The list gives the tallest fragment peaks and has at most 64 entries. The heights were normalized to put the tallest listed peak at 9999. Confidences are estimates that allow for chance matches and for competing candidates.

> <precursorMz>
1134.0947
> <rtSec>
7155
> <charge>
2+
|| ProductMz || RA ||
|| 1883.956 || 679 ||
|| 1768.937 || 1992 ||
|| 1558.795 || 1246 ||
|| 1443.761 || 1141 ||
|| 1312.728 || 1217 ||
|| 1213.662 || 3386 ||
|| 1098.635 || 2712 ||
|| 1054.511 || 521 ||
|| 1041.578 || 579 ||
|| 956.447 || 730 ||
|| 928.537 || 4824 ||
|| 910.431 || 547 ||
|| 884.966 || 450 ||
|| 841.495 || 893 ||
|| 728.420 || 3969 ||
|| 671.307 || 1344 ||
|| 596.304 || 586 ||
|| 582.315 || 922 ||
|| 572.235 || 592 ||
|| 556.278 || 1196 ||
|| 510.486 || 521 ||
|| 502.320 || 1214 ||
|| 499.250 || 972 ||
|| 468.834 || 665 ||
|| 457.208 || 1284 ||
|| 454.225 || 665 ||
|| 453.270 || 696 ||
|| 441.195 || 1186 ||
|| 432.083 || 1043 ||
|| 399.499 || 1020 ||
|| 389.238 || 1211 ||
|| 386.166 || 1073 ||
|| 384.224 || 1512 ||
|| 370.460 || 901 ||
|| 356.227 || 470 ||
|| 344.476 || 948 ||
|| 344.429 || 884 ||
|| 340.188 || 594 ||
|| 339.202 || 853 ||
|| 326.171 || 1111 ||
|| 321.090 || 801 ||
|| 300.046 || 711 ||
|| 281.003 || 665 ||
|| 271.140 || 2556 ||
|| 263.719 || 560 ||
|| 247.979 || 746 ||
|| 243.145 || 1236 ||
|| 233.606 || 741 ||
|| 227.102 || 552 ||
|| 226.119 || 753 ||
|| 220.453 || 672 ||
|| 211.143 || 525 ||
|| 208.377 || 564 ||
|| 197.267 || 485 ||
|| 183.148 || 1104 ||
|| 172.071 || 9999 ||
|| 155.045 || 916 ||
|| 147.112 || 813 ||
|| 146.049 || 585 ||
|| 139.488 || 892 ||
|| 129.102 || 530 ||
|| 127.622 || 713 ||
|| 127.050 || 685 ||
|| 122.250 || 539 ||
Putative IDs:
  GNVIDPLDMVDGISLPELLEK	99%
PTMs: none
Formula: C100H167N23O34S
Bond coverage: 16 of 20
From protein: Valine--tRNA ligase (valS, Q8XCB3)
Residues: 560-580
Neutral mass: 2266.175 Da
Stretches of unproven order: G1-N2, G12-I13, P16-E17, L19-E20
Marked peaks:
129.102 y1-18
147.112 y1
155.045 b2-17
172.071 b2
183.148 internal PL-28
211.143 internal PL
227.102 internal PE
243.145 a3
271.140 b3
326.171 internal IDP
340.188 internal LPE
356.227 a4
384.224 b4
389.238 y3
441.195 internal DPLD
453.270 internal LPEL
457.208 internal PLDM
499.250 b5
502.320 y4
556.278 internal PLDMV
582.315 internal PELLE
596.304 b6
671.307 internal PLDMVD
728.420 y6
841.495 y7
884.966 y16^2
928.537 y8
1054.511 b10
1098.635 y10
1213.662 y11
1312.728 y12
1443.761 y13
1558.795 y14
1768.937 y16
1883.956 y17

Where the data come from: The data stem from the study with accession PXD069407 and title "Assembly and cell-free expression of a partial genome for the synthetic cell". Conditions of this sample: material: cell-free expression reaction (PURE system); time: 16 h at 37 °C; extract: tryptic digest. Protein cleavage by trypsin. The instrument used was Q Exactive.